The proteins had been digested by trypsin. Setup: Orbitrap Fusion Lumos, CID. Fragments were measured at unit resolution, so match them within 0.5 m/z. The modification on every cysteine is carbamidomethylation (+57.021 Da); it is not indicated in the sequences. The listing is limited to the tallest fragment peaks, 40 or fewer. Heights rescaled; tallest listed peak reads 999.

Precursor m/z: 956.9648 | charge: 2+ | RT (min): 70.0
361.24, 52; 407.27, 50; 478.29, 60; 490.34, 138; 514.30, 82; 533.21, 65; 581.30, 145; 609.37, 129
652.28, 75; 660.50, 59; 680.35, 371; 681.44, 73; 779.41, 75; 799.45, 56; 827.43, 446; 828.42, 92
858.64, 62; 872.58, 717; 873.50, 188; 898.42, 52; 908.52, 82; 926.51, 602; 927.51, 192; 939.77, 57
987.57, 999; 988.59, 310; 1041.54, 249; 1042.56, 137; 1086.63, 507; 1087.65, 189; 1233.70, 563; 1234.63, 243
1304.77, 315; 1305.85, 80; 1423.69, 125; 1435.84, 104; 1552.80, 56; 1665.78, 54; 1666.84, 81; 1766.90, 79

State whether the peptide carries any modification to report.
No, none to report.

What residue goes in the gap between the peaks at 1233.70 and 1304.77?
A residue mass of 71.04, that of alanine (A), matches the observed gap of 71.07.

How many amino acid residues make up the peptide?
A total of 17 residues.

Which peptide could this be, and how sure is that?
FVCAMAFVDPDGIEITK (99%)

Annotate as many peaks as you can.
y9 = 987.57 | y8 = 872.58 | b8 = 926.51 | y11 = 1233.70 | y10 = 1086.63 | b7 = 827.43 | b6 = 680.35 | y12 = 1304.77 | y9 isotope = 988.59 | b9 = 1041.54 | y11 isotope = 1234.63 | b8 isotope = 927.51 | y10 isotope = 1087.65 | y8 isotope = 873.50 | a5 = 581.30 | y4 = 490.34 | b9 isotope = 1042.56 | b5 = 609.37 | b13 = 1423.69 | y13 = 1435.84 | b7 isotope = 828.42 | b8-H2O = 908.52 | y15 = 1666.84 | y12 isotope = 1305.85 | b16 = 1766.90 | a6 = 652.28 | b6 isotope = 681.44 | b4 = 478.29 | y6 = 660.50 | a7 = 799.45 | b14 = 1552.80 | b15 = 1665.78 | y3 = 361.24 | a8 = 898.42 | b3 = 407.27

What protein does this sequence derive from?
dITP/XTP pyrophosphatase (L860_02415, A0A9X5LWC6), residues 121 to 137.

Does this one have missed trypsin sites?
There are none.

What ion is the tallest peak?
The ion y9 gives the peak at m/z 987.57; it corresponds to the last 9 residues (DPDGIEITK), charge 1+.

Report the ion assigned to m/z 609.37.
For m/z 609.37, the assignment is b5: the first 5 residues (FVCAM), charge 1+.